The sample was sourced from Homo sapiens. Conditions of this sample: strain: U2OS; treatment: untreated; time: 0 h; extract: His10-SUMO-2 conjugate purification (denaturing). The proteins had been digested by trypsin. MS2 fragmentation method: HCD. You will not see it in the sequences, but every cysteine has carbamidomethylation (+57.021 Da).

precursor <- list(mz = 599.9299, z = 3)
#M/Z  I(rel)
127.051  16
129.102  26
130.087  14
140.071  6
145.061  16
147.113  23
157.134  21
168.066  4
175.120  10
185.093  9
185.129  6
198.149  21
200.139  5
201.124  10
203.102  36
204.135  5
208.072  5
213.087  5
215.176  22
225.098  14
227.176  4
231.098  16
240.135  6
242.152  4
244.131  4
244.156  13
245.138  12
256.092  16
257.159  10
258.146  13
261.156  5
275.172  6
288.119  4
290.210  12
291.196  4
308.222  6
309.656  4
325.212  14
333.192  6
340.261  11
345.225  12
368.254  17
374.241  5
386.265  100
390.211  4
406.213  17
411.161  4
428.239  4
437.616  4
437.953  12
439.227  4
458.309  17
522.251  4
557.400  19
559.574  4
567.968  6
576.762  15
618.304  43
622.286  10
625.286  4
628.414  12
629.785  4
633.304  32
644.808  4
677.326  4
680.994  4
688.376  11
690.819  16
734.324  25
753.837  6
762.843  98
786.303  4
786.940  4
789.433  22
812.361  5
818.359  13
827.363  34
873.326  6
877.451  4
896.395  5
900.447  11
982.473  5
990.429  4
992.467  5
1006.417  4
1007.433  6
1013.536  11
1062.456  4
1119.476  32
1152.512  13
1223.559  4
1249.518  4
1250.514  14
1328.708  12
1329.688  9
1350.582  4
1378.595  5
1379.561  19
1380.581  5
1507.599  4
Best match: [Carbamyl]-TEGSDLCDRVSEMQK
How sure: 99%
Chemical formula: C69H116N22O30S2
Error: +0.5 ppm
Explained intensity: 33%
Cleavages seen: 11 of 14
From protein: Dolichyl-diphosphooligosaccharide--protein glycosyltransferase subunit 1 (RPN1, P04843)
Peak assignments: y1-H2O+ = 129.10, y1-NH3+ = 130.09, b1+ = 145.06, y1+ = 147.11, b2-H2O+ = 256.09, y2-H2O+ = 257.16, y2-NH3+ = 258.15, y2+ = 275.17, y3+ = 406.21, y7++ = 439.23, y9++ = 576.76, y5+ = 622.29, y10++ = 633.30, y11++ = 690.82, y12++ = 734.32, y13-H2O++ = 753.84, y13++ = 762.84, y14-H2O++ = 818.36, y14++ = 827.36, y7+ = 877.45, y9+ = 1152.51